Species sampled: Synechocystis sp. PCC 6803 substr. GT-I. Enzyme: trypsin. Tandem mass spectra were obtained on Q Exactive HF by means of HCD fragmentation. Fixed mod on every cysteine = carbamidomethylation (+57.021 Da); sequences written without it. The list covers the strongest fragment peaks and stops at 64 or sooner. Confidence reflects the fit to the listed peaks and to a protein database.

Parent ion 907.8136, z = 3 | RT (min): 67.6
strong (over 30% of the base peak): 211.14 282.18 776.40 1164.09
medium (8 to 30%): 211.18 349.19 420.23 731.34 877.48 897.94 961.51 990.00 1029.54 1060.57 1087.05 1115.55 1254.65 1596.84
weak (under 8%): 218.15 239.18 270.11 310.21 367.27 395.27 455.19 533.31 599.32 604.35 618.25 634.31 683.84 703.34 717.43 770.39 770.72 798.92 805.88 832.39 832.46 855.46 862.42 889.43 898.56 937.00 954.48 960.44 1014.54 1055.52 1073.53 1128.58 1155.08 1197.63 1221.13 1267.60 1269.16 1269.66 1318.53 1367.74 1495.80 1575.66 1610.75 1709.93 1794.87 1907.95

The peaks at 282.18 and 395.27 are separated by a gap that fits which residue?
The observed gap, 113.09, agrees with the residue mass of leucine or isoleucine (L/I), 113.08.

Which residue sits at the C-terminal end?
K, lysine.

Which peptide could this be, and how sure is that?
{"AIPIPGN[+0.9840]GQYITQLGHVEDLAIAMAK": 0.99}

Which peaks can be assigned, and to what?
211.14 is internal IP | 218.15 is y2 | 270.11 is internal PGN[+0.9840] | 282.18 is b3 | 349.19 is y3 | 367.27 is a4 | 395.27 is b4 | 420.23 is y4 | 455.19 is internal PGN[+0.9840]GQ | 533.31 is y5 | 599.32 is y11++ | 604.35 is y6 | 618.25 is internal PGN[+0.9840]GQY | 717.43 is y7 | 798.92 is y15++ | 832.46 is y8 | 855.46 is y16++ | 937.00 is y17++ | 961.51 is y9 | 1029.54 is y19++ | 1060.57 is y10 | 1087.05 is y20++ | 1115.55 is y21++ | 1155.08 is y22-H2O++ | 1164.09 is y22++ | 1197.63 is y11 | 1254.65 is y12 | 1269.16 is y24++ | 1269.66 is y24++ isotope | 1367.74 is y13 | 1495.80 is y14 | 1596.84 is y15 | 1709.93 is y16

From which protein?
UDP-glucose 4-epimerase (slr1540, P73424), residues 168 to 193.